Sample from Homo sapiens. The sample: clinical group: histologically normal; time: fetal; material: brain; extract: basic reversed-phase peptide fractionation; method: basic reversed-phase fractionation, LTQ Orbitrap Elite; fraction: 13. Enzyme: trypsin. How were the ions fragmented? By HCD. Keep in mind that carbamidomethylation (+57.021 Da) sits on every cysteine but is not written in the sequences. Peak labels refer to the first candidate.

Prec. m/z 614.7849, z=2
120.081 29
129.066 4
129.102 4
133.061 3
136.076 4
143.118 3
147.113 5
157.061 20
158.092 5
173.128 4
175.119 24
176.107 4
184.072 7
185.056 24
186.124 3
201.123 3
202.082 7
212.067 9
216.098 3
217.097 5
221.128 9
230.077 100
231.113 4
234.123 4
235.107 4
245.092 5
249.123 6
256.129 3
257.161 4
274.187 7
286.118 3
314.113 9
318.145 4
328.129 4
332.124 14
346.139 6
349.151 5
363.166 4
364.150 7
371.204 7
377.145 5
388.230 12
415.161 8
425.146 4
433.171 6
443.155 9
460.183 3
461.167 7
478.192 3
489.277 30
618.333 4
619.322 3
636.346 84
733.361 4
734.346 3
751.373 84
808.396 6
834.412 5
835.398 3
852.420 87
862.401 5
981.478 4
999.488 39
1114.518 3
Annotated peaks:
| m/z | ion |
|---|---|
| 175.119 | y(1) +R |
| 274.187 | y(2) +V |
| 388.230 | y(3) +N |
| 489.277 | y(4) +T |
| 636.346 | y(5) +F |
| 751.373 | y(6) +D |
| 852.420 | y(7) +T |
| 999.488 | y(8) +F |
| 1114.518 | y(9) +N(deam) |
| 230.077 | b(2) +NN(deam) |
| 377.145 | b(3) +F |
| 478.192 | b(4) +T |
| 158.092 | y(1)-NH3 |
| 257.161 | y(2)-NH3 |
| 371.204 | y(3)-NH3 |
| 618.333 | y(5)-H2O |
| 619.322 | y(5)-NH3 |
| 733.361 | y(6)-H2O |
| 734.346 | y(6)-NH3 |
| 834.412 | y(7)-H2O |
| 835.398 | y(7)-NH3 |
| 981.478 | y(8)-H2O |
| 212.067 | b(2)-H2O |
| 460.183 | b(4)-H2O |
| 461.167 | b(4)-NH3 |
| 202.082 | a(2) |
| 349.151 | a(3) |
| 216.098 | internal-TN |
| 221.128 | internal-FT-CO |
| 231.113 | internal-FT-H2O |
| 249.123 | internal-FT |
| 346.139 | internal-N(deam)FT-H2O |
| 363.166 | internal-FTN |
| 364.150 | internal-N(deam)FT |
| 120.081 | Imm-F |
Peptide: NN(deam)FTDFTNVR (75%); alternatively N(deam)NFTDFTNVR (25%)
From protein: Adenosine 5'-monophosphoramidase HINT3 (HINT3, Q9NQE9) | Organism: Homo sapiens